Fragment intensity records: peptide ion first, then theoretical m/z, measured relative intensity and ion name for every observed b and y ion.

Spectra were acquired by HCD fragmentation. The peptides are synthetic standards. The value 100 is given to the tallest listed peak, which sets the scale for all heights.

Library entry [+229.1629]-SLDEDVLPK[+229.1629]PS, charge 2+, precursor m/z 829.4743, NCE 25
317.202 / 5 <b1>
430.286 / 4 <b2>
545.313 / 26 <b3>
560.361 / 2 <y3>
657.413 / 53 <y4>
674.356 / 7 <b4>
728.427 / 100 <b9²⁺>
770.497 / 13 <y5>
776.953 / 7 <b10²⁺>
789.383 / 31 <b5>
869.566 / 20 <y6>
888.451 / 11 <b6>
984.593 / 4 <y7>
1001.535 / 32 <b7>
1113.635 / 13 <y8>
1228.662 / 3 <y9>

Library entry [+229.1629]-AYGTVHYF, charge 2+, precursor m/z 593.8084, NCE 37
166.086 / 4 <y1>
301.207 / 11 <b1>
329.150 / 5 <y2>
429.737 / 6 <b6²⁺>
464.271 / 6 <b2>
466.208 / 4 <y3>
521.292 / 12 <b3>
622.340 / 95 <b4>
721.408 / 100 <b5>
858.467 / 5 <b6>

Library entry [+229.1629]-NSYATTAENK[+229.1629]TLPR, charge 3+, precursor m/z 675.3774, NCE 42
175.119 / 67 <y1>
272.172 / 86 <y2>
344.213 / 81 <b1>
385.256 / 30 <y3>
422.284 / 7 <y5²⁺>
431.245 / 100 <b2>
479.306 / 23 <y6²⁺>
486.303 / 26 <y4>
579.346 / 6 <y8²⁺>
594.308 / 69 <b3>
629.869 / 4 <y9²⁺>
665.346 / 65 <b4>
680.393 / 8 <y10²⁺>
715.912 / 7 <y11²⁺>
766.393 / 30 <b5>
769.914 / 11 <b10²⁺>
797.444 / 9 <y12²⁺>
820.438 / 9 <b11²⁺>
840.960 / 10 <y13²⁺>
843.561 / 3 <y5>
867.441 / 16 <b6>
876.980 / 3 <b12²⁺>
925.507 / 10 <b13²⁺>
938.478 / 9 <b7>
957.604 / 9 <y6>
1067.521 / 9 <b8>
1086.647 / 8 <y7>
1157.684 / 11 <y8>
1181.564 / 5 <b9>
1258.732 / 9 <y9>
1359.779 / 9 <y10>
1430.816 / 6 <y11>
1593.880 / 2 <y12>